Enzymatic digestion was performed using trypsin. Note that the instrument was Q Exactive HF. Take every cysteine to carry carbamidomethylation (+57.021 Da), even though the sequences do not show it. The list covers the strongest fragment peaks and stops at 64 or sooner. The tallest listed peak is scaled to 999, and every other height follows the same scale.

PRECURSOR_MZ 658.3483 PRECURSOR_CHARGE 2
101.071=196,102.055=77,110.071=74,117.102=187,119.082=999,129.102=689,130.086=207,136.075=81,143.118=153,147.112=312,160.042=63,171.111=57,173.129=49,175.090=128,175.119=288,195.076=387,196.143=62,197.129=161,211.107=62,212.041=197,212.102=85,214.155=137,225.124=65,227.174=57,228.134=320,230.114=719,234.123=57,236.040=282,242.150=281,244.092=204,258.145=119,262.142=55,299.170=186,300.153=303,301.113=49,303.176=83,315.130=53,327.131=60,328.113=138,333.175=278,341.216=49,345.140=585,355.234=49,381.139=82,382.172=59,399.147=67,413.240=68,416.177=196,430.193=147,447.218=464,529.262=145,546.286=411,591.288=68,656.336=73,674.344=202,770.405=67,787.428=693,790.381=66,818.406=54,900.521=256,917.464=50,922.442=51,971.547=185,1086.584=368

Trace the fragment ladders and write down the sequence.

The precursor has m/z 658.3483 and charge 2+, which gives a neutral mass of 1314.682 Da.

The y series is read from the C-terminus and starts from water plus a proton (19.018):
y1 147.112: +128.094 = K
y(n) 333.175: +186.063 = maybe W, or A + D, or E + G; order not shown
y(n) 447.218: +114.043 = N
y(n) 546.286: +99.068 = V
y(n) 674.344: +128.058 = Q
y(n) 787.428: +113.084 = L/I
y(n) 900.521: +113.093 = L/I
y(n) 971.547: +71.026 = A
y(n) 1086.584: +115.037 = D
Step from the last y ion to MH+: 229.11 = maybe Q + T; order not shown

b-ion series, N-terminus onward, starting at 1.007 (a proton):
b2 230.114: +229.107 = maybe Q + T; order not shown
b3 345.140: +115.026 = D
b4 416.177: +71.037 = A
b5 529.262: +113.085 = L/I
b7 770.405: +241.143 = maybe L/I + Q; order not shown

Reading, N- to C-terminus: [gap 229.107]DALLQVN[gap 186.063]K (unresolved stretches are given as masses). Mass does not tell L from I, so L stands for either.

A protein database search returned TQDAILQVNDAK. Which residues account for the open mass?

The gap of 229.107 is TQ, calculated 229.106.
The gap of 186.063 is DA, calculated 186.064.
Whole peptide: calculated 1314.678 Da, measured 1314.682.

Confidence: 99%
Assignments: [(101.071, "imm. Q"), (129.102, "y1-18"), (130.086, "y1-17"), (147.112, "y1"), (212.102, "b2-18"), (214.155, "LQ-28 internal"), (227.174, "IL internal"), (228.134, "QV internal"), (230.114, "b2"), (242.150, "LQ internal"), (244.092, "QD internal"), (300.153, "DAI internal"), (301.113, "NDA internal"), (315.130, "QDA internal"), (327.131, "b3-18"), (328.113, "b3-17"), (333.175, "y3"), (341.216, "LQV internal"), (345.140, "b3"), (355.234, "ILQ internal"), (399.147, "b4-17"), (413.240, "DAIL internal"), (416.177, "b4"), (430.193, "y4-17"), (447.218, "y4"), (529.262, "b5"), (546.286, "y5"), (656.336, "y6-18"), (674.344, "y6"), (770.405, "b7"), (787.428, "y7"), (900.521, "y8"), (971.547, "y9"), (1086.584, "y10")]